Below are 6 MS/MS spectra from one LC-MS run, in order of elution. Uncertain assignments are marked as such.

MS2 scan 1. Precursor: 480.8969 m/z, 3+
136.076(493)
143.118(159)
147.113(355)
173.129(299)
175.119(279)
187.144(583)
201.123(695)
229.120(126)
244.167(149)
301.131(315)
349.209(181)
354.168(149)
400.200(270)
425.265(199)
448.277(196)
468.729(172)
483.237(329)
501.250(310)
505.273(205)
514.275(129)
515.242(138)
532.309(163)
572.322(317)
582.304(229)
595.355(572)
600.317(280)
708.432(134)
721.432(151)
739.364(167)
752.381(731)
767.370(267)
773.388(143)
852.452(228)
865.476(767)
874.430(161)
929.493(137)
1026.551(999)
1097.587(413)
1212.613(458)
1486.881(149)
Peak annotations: Y immonium (136.076) | y1 (175.119) | a2 (201.123) | b2 (229.120) | y7++ (468.729) | y4 (572.322) | y6 (773.388)
Candidates, best first:
#1 DIEFYSNPD(+57.02)KR (0.50)
#2 DIEFYSNPDK(+57.02)R (0.25)
The site of the modification is ambiguous.
Neutral mass: 1439.669 Da

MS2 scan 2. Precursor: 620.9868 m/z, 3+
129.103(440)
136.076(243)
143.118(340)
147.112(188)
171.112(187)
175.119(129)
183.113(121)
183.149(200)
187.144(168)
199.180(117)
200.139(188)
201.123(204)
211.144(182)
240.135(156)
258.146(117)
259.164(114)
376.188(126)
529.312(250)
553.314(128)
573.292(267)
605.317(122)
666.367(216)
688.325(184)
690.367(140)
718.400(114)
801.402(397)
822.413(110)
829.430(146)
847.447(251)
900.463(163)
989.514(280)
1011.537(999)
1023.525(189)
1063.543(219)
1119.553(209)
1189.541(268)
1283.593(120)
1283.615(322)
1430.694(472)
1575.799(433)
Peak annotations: y1-H2O (129.103) | y1 (147.112) | a3 (258.146) | y5 (605.317) | y6 (718.400) | y7-H2O (829.430) | y7 (847.447) | y13 (1575.799)
Candidates, best first:
#1 N(+0.98)GLTEEQKLEIIEESK (0.80)
Neutral mass: 1859.939 Da

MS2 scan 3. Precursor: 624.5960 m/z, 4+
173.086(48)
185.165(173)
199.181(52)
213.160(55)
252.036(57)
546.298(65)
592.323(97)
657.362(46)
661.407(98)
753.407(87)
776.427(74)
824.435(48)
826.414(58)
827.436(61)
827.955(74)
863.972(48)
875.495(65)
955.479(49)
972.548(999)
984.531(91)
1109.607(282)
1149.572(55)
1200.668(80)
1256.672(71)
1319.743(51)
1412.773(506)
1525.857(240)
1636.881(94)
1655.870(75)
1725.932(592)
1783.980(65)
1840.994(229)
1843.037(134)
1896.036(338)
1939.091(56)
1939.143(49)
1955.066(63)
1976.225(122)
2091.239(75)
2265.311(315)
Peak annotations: a2 (185.165) | b2 (213.160) | y9-H2O++ (546.298) | b8 (657.362) | b16-H2O++ (753.407) | y6 (776.427) | y14++ (827.955) | y7 (875.495) | y8 (972.548) | y9 (1109.607) | y10 (1256.672) | y12 (1412.773) | y13 (1525.857) | y14-H2O (1636.881) | y15 (1725.932) | y17 (1896.036)
Candidates, best first:
#1 VLGSATAGIAEIGVFHPVDTISK(+57.02)R (0.60)
#2 VLGSATAGIAEIGVFHPVD(+57.02)TISKR (0.10)
The site of the modification is ambiguous.
Neutral mass: 2494.355 Da

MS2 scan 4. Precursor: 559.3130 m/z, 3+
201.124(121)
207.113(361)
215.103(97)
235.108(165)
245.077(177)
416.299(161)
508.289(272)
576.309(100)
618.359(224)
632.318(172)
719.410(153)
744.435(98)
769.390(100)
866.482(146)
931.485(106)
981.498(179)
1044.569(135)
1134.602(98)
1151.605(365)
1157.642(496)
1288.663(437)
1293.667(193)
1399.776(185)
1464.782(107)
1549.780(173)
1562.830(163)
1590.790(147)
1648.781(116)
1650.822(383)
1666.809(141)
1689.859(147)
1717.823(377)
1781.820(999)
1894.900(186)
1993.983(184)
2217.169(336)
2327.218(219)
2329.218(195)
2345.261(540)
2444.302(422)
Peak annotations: y8 (931.485) | y9 (1044.569) | y10 (1157.642) | y12 (1399.776) | y13 (1562.830)
Candidates, best first:
#1 IYEIILQD(+57.02)IKDAGK (0.15)
#2 IYEIILQDIKD(+57.02)AGK (0.15)
#3 IYEIILQDIK(+57.02)DAGK (0.10)
The site of the modification is ambiguous.
Neutral mass: 1674.917 Da

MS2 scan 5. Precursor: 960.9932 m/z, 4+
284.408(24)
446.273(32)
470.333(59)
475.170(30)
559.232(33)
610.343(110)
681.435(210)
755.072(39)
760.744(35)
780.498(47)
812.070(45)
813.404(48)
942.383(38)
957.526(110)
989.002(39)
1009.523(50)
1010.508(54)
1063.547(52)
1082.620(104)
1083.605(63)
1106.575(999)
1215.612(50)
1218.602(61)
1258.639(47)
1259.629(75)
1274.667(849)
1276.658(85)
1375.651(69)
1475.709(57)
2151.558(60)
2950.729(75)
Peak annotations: int SEEE (475.170) | y5 (610.343) | b18++ (989.002) | y9 (1009.523) | y10 (1106.575) | b22-NH3++ (1218.602) | y12 (1274.667)
Candidates, best first:
#1 TLAHDKPIASEEEIKANEFIESLPAPGNIDGHQIR via the M+1 peak (0.60)
Neutral mass: 3839.944 Da (M+1 peak)

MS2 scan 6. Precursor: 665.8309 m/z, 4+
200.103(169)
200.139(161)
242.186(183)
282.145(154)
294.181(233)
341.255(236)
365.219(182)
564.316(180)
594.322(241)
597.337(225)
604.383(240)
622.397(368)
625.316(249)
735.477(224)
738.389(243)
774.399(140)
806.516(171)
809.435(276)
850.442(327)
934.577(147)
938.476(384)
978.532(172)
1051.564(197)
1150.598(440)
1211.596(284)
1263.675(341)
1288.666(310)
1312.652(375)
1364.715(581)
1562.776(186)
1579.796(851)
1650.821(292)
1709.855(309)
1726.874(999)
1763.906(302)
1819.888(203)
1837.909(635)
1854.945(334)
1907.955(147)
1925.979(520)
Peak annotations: y5 (625.316) | y6 (738.389) | y7 (809.435) | y8 (938.476) | y9 (1051.564) | y10 (1211.596) | y11 (1312.652)
Candidates, best first:
#1 SELEKLNYEELTC(+57.02)LEAINH(+57.02)AAR (0.35)
Neutral mass: 2659.294 Da

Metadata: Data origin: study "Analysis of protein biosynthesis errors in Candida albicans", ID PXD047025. Sample source (organism): Candida albicans. The study develops mass spectrometry and bioinformatics pipelines to detect low-level amino acid misincorporation across the Candida albicans proteome. It compares a wild-type strain with an engineered strain that misincorporates leucine at high levels at CUG codons. Each lysate was split into 8 gel fractions, and the fractions were reinjected using exclusion lists. Conditions of this sample: strain: T0; genotype: wild type; material: cells; medium: YPD; time: exponential phase (OD 1.0-1.5). The digestion used trypsin. Instrument: Q Exactive.